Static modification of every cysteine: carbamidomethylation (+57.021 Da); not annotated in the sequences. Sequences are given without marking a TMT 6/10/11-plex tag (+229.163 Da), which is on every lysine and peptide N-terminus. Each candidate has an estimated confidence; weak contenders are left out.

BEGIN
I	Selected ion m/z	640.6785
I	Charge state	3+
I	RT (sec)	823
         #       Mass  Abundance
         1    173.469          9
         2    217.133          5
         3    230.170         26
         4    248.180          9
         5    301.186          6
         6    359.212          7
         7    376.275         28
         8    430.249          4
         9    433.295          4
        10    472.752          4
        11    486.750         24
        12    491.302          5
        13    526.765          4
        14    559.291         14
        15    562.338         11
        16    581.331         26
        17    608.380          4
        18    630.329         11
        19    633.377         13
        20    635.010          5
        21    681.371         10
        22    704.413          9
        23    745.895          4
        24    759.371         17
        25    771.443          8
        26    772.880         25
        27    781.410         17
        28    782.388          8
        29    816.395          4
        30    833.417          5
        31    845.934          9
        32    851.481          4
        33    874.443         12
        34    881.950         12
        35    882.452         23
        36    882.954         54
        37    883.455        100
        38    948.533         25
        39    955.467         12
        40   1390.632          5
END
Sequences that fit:
  EAEAEGRPFAAADK - 0.99
PTMs: only the fixed ones; Formula: C78[13C]8H136N20[15N]2O27; Explained intensity: 52%; Cleavages seen: 13 of 13; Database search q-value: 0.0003; Protein match: AP-1 complex subunit mu-1-like protein (CTHT_0050570, G0SD26); Observed mass: 1919.014 Da; Residues the ladder does not order: none
Peaks accounted for: 376.275 y1 | 230.170 intact tag | 581.331 y9(2+) | 772.880 b13(2+) | 948.533 y7 | 486.750 b7(2+) | 759.371 b5 | 781.410 y13(2+) | 559.291 b3 | 633.377 y4 | 955.467 b7-NH3 | 630.329 b4 | 562.338 y3 | 681.371 y11(2+) | 704.413 y5 | 359.212 b1 | 491.302 y2 | 526.765 b8-NH3(2+) | 430.249 b2 | 745.895 y12(2+) | 816.395 b6 | 851.481 y6

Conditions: Derived from Thermochaetoides thermophila. Sample conditions: strain: CGMCC 3.17990; material: mycelium; medium: CCM medium; time: 3 days growth; temperature: 30, 50 and 55 °C mixed in one TMT set; fraction: 4. Digestion enzyme: trypsin. MS/MS on Q Exactive Plus, fragmentation by HCD.